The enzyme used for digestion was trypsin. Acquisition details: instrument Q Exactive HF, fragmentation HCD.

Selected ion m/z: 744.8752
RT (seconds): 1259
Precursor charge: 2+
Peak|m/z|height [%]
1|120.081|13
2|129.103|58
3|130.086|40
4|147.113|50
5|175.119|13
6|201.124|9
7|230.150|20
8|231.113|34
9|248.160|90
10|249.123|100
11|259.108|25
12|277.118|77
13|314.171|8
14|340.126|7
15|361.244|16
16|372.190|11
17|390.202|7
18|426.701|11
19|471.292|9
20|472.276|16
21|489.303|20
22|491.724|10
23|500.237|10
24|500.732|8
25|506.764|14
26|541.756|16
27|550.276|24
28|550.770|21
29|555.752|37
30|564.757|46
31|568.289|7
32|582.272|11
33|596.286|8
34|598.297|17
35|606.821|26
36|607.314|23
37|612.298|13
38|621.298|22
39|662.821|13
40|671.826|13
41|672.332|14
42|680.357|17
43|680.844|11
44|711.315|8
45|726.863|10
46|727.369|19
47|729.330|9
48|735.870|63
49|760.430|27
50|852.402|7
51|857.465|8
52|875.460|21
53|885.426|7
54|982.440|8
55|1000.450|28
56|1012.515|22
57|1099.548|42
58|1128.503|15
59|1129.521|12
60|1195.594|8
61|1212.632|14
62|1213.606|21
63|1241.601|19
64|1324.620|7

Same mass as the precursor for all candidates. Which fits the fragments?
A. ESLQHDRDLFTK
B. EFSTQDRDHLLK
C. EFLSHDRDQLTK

Option C. Matched fragment ions of the b and y series: 6 for A, 6 for B and 24 for C.

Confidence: 99%
Interpreted peaks: 120.081 = imm(F), 129.103 = y1-H2O, 130.086 = y1-NH3, 147.113 = y1, 201.124 = internal-LS, 230.150 = y2-H2O, 248.160 = y2, 249.123 = a2, 259.108 = b2-H2O, 277.118 = b2, 340.126 = internal-SHD, 361.244 = y3, 372.190 = b3-H2O, 390.202 = b3, 471.292 = y4-H2O, 472.276 = y4-NH3, 489.303 = y4, 491.724 = b8-H2O^2, 500.732 = b8^2, 506.764 = y8^2, 550.276 = y9^2, 555.752 = b9-H2O^2, 564.757 = b9^2, 596.286 = b5-H2O, 606.821 = y10^2, 612.298 = b10-H2O^2, 621.298 = b10^2, 662.821 = b11-H2O^2, 671.826 = b11^2, 672.332 = b11^2+i, 680.357 = y11^2, 711.315 = b6-H2O, 729.330 = b6, 735.870 = parent-H2O^2, 760.430 = y6, 875.460 = y7, 885.426 = b7, 982.440 = b8-H2O, 1000.450 = b8, 1012.515 = y8, 1099.548 = y9, 1128.503 = b9, 1195.594 = y10-NH3, 1212.632 = y10, 1241.601 = b10, 1324.620 = b11-H2O